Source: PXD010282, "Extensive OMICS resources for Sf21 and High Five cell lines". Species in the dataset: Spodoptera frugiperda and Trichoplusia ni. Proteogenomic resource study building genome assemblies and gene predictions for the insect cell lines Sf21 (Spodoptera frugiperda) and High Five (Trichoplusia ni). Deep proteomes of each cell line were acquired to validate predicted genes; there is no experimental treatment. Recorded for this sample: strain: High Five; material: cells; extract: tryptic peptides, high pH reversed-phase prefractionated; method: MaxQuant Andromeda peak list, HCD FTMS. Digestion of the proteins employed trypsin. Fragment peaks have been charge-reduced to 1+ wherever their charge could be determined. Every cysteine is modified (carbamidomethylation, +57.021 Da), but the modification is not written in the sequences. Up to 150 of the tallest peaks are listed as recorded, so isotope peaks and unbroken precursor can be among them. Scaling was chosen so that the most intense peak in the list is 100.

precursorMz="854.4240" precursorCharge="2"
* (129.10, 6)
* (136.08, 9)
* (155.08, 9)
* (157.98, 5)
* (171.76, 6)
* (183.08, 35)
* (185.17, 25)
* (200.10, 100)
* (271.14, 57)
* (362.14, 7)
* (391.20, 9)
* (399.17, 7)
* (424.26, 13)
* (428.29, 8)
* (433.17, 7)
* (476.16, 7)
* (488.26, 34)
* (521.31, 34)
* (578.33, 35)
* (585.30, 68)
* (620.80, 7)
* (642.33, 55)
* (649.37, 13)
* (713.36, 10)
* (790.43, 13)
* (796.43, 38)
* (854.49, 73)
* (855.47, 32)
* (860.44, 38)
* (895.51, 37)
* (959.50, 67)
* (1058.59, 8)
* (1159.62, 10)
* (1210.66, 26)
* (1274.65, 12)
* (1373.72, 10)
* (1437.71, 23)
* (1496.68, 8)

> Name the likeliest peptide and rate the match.
* AQAYDTVVFAGPPPM[+15.9949]K (confidence 0.99)

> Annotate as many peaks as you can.
| m/z | ion |
|---|---|
| 391.20 | y3 |
| 488.26 | y4 |
| 585.30 | y5 |
| 642.33 | y6 |
| 713.36 | y7 |
| 860.44 | y8 |
| 959.50 | y9 |
| 1058.59 | y10 |
| 1159.62 | y11 |
| 1274.65 | y12 |
| 1437.71 | y13 |
| 200.10 | b2 |
| 271.14 | b3 |
| 129.10 | y1-H2O |
| 424.26 | y4-CH4SO |
| 521.31 | y5-CH4SO |
| 578.33 | y6-CH4SO |
| 649.37 | y7-CH4SO |
| 895.51 | y9-CH4SO |
| 1210.66 | y12-CH4SO |
| 183.08 | b2-NH3 |
| 155.08 | GP internal |
| 136.08 | Imm-Y |

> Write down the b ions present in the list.
b2 and b3.